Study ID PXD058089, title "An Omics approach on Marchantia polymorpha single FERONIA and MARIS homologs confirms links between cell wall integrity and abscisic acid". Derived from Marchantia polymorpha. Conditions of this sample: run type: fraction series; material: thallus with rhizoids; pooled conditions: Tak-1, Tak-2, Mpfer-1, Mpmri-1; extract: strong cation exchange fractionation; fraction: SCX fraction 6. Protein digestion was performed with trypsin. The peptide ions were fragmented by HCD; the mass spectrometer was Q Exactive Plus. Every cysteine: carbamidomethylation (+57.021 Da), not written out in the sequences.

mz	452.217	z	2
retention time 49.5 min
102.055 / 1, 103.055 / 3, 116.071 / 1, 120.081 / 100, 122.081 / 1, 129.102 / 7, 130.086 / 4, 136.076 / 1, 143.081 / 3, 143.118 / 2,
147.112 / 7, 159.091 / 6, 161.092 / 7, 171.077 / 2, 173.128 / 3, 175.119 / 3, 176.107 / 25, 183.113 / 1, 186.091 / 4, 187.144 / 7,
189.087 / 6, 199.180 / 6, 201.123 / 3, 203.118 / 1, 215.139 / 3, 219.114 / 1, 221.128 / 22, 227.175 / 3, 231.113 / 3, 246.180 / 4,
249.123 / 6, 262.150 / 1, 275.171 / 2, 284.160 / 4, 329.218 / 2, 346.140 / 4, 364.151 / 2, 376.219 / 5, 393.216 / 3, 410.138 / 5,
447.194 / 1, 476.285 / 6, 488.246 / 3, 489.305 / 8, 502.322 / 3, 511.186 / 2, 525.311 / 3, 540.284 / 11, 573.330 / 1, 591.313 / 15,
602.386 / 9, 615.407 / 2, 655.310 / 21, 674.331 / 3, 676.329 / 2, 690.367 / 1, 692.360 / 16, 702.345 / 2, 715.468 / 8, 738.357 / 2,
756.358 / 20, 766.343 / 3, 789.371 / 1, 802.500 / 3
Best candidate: FTDFM(ox)VK (confident)
PTMs: oxidation on M5
Share of listed intensity explained: 62%
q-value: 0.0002
Source protein: glycine--tRNA ligase (AXG93_2852s1130, A0A176WKK4)
Measured neutral mass: 902.419 Da
Peak annotations: imm F 120.081, y1-H2O 129.102, y1-NH3 130.086, y1 147.112, a2 221.128, b2-H2O 231.113, y2 246.180, b2 249.123, y3-CH4SO 329.218, b3-H2O 346.140, b3 364.151, y3 393.216, internal DFM(ox) 410.138, y4-CH4SO 476.285, internal TDFM(ox) 511.186, y4 540.284, y5-CH4SO 591.313, y5 655.310, y6-CH4SO 692.360, y6 756.358
Probable co-eluting peptide: TSLLITGAK, charge 2, m/z 452.28; its peaks: b2 189.087, y3 275.171, y4 376.219, y5 489.305, y6 602.386, y7 715.468, y8 802.500